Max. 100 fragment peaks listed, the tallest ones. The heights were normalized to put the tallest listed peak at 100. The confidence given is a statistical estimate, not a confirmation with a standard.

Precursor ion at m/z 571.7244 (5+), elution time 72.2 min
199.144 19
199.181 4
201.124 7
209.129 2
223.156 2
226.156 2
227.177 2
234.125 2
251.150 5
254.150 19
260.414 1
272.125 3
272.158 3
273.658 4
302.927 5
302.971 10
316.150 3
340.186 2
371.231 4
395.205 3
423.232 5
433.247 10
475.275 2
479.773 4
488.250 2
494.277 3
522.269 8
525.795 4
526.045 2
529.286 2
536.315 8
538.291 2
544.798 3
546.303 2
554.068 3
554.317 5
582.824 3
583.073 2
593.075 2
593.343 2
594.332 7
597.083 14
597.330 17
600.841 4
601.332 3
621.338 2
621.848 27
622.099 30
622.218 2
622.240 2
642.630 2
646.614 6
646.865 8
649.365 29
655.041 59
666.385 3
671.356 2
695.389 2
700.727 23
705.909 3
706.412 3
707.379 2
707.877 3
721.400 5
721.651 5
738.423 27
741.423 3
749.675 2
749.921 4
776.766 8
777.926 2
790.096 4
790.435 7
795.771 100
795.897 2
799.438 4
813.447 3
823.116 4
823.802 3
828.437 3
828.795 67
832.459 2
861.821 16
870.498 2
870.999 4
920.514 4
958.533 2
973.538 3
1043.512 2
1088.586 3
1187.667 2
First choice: ATVVVGDLHPLRDALPELLGLEAGSRR (confidence 99%)
Monoisotopic mass: 2853.5825 Da
Intensity explained: 64%
Source protein: Ribosome biogenesis protein SLX9 homolog (SLX9, Q9NSI2)
Residues: 137-163
Species: Homo sapiens
Measured neutral mass: 2853.586 Da
Assigned peaks: 475.275 (y4), 546.303 (y5), 273.658 (y5 2+), 423.232 (y8 2+), 958.533 (y9), 479.773 (y9 2+), 536.315 (y10 2+), 600.841 (y11 2+), 649.365 (y12 2+), 433.247 (y12 3+), 705.909 (y13 2+), 741.423 (y14 2+), 655.041 (y18 3+), 700.727 (y19 3+), 738.423 (y20 3+), 776.766 (y21 3+), 795.771 (y22 3+), 828.795 (y23 3+), 861.821 (y24 3+), 272.158 (b3), 371.231 (b4), 529.286 (y5-NH3), 828.437 (y8-NH3), 790.435 (y15-NH3 2+), 973.538 (y18-NH3 2+), 254.150 (b3-H2O), 199.144 (internal VV), 199.181 (internal LL-CO), 201.124 (internal TV), 223.156 (internal LH-CO), 227.177 (internal LL), 251.150 (internal LH), 272.125 (internal VGD), 340.186 (internal LPE), 706.412 (y13 2+ 13C)

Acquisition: Taxonomy: Homo sapiens. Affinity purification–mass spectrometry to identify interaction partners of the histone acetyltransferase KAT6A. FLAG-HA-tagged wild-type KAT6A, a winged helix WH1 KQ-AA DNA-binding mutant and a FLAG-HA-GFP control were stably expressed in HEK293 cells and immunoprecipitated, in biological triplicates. Sample conditions: strain: HEK293; material: cells; extract: FLAG immunoprecipitation. Protease: trypsin. Spectra from Q Exactive HF, fragmentation method HCD.